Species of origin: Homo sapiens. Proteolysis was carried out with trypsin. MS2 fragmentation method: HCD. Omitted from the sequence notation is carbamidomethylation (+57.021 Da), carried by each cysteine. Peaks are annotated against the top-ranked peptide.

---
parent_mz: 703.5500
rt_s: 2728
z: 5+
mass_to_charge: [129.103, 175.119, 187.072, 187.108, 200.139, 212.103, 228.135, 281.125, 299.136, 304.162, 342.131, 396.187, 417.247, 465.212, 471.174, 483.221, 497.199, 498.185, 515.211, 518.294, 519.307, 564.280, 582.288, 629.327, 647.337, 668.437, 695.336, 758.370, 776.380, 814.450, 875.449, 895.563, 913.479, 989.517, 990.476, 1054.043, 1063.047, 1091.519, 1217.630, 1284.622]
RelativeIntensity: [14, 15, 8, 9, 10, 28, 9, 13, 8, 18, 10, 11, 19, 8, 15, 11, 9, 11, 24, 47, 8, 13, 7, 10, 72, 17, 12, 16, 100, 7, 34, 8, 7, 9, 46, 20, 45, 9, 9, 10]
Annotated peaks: {"175.119": "y1", "304.162": "y2", "417.247": "y3", "518.294": "y4", "647.337": "y5", "776.380": "y6", "875.449": "y7", "990.476": "y8", "1091.519": "y9", "695.336": "y12^2", "187.072": "b2", "1063.047": "b19^2", "629.327": "y5-H2O", "758.370": "y6-H2O", "396.187": "b4-H2O", "483.221": "b5-H2O", "582.288": "b6-H2O", "989.517": "b18-H2O^2", "1054.043": "b19-H2O^2", "187.108": "SV internal", "200.139": "LN-CO internal", "212.103": "PN internal", "228.135": "LN internal", "281.125": "PNS-H2O internal", "299.136": "PNS internal", "342.131": "PDE internal", "471.174": "PDEE internal", "515.211": "PNSTD internal"}
Likeliest peptide: EGLNSVIKPTQYKPVPDEEPNSTDVEETLER
Estimated confidence: 0.90
Modifications: none
Theoretical neutral mass: 3512.7159 Da
Precursor mass error: -0.6 ppm
Explained intensity: 84%
Bonds covered: 11 of 30